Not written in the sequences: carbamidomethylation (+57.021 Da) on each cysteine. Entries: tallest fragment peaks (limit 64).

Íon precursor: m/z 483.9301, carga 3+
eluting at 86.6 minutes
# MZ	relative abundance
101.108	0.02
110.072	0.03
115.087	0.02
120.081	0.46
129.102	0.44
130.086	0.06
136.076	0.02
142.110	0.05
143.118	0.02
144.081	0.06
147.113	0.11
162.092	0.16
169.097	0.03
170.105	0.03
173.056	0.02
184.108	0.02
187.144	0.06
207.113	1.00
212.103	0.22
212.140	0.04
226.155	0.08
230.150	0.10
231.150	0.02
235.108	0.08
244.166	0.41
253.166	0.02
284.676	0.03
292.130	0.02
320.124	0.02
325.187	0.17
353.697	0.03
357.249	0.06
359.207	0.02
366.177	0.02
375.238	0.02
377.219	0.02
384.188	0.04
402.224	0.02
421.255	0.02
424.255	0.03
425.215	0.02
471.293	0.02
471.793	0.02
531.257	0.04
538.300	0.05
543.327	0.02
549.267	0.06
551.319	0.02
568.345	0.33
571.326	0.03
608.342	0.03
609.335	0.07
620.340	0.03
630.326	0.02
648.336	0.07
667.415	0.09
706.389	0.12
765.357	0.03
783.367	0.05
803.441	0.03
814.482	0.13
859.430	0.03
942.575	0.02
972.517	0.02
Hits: {"SFGDTKFVPNLPK": "99%"}
Elemental formula: C68H104N16O19 | Mass error: +1.5 ppm | Observed mass: 1448.768 Da
Interpreted peaks:
immonium K: 101.108
immonium F: 120.081
y(1)-H2O: 129.102
y(1)-NH3: 130.086
y(1): 147.113
int GD: 173.056
int PN-CO: 184.108
a(2): 207.113
int PN: 212.103
int TK-H2O: 212.140
y(2)-H2O: 226.155
int TK: 230.150
b(2): 235.108
y(2): 244.166
y(5)++: 284.676
b(3): 292.130
int FGD: 320.124
int PNL: 325.187
y(3): 357.249
int TKF-H2O: 359.207
int KFV: 375.238
int TKF: 377.219
int VPNL: 424.255
y(4): 471.293
y(8)++: 471.793
y(5)-NH3: 551.319
y(5): 568.345
y(11)++: 608.342
y(6): 667.415
b(7)-H2O: 765.357
b(7): 783.367
y(7): 814.482
y(8): 942.575

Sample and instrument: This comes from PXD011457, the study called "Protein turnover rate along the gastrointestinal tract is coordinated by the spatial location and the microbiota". Taxonomy: Mus musculus. Recorded for this sample: fraction: SAX fraction pH 11. The digesting enzyme was trypsin. Frag. method: HCD.